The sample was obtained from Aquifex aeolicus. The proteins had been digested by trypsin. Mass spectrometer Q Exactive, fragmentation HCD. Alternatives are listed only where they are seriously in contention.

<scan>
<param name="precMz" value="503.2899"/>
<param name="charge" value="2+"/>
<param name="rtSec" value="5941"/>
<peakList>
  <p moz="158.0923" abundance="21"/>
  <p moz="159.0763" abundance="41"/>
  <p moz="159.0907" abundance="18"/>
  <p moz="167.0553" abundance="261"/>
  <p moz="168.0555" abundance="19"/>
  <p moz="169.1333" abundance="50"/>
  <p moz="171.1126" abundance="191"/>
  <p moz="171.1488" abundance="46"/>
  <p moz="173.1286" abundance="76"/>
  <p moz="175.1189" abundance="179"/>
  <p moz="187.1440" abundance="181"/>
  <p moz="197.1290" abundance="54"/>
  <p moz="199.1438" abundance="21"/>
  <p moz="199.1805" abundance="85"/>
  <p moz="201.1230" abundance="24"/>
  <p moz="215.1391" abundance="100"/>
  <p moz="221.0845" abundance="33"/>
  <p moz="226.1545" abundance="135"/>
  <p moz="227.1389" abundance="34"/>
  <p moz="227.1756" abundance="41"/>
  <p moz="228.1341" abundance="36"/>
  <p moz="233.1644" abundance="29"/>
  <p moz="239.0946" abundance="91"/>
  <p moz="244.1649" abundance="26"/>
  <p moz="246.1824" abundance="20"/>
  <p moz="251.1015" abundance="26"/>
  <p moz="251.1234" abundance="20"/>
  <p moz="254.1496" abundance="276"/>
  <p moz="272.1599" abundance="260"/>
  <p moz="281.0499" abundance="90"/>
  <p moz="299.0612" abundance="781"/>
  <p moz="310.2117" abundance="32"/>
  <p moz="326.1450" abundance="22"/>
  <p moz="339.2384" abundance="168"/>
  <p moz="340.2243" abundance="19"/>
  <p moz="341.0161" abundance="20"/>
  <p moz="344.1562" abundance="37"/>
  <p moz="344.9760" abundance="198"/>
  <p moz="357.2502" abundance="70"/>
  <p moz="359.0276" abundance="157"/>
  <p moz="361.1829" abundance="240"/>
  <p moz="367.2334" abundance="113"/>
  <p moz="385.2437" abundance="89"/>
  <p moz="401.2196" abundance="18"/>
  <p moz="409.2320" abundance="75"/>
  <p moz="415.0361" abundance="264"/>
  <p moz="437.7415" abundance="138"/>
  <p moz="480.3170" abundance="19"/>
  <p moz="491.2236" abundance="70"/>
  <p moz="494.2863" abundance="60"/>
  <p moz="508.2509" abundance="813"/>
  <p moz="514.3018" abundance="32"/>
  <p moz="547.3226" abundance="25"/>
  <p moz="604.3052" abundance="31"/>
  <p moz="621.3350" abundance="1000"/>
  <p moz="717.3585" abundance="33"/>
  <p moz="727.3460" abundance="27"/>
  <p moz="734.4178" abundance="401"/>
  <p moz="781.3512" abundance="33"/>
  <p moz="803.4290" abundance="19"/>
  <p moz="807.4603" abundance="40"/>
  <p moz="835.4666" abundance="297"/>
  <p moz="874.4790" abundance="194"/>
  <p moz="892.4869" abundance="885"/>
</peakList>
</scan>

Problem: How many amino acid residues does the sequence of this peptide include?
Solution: It has 9 residues.

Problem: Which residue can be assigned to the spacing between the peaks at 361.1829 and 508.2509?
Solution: Spacing 147.0680 -> phenylalanine (F), residue mass 147.0684.

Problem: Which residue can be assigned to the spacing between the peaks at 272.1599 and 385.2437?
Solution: Observed 113.0838, residue mass 113.0841, matched to leucine or isoleucine (L/I).

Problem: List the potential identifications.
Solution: IGTLLFGER (very strong)

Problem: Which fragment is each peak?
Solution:
* 175.1189 = y1
* 361.1829 = y3
* 508.2509 = y4
* 621.3350 = y5
* 734.4178 = y6
* 835.4666 = y7
* 892.4869 = y8
* 171.1126 = b2
* 272.1599 = b3
* 385.2437 = b4
* 158.0923 = y1-NH3
* 344.1562 = y3-NH3
* 491.2236 = y4-NH3
* 604.3052 = y5-NH3
* 409.2320 = y7-H2O++
* 874.4790 = y8-H2O
* 437.7415 = y8-H2O++
* 254.1496 = b3-H2O
* 367.2334 = b4-H2O
* 480.3170 = b5-H2O
* 244.1649 = a3
* 357.2502 = a4
* 494.2863 = precursor-H2O++
* 159.0763 = internal-GT
* 187.1440 = internal-TL-CO
* 197.1290 = internal-TL-H2O
* 199.1805 = internal-LL-CO
* 215.1391 = internal-TL
* 227.1756 = internal-LL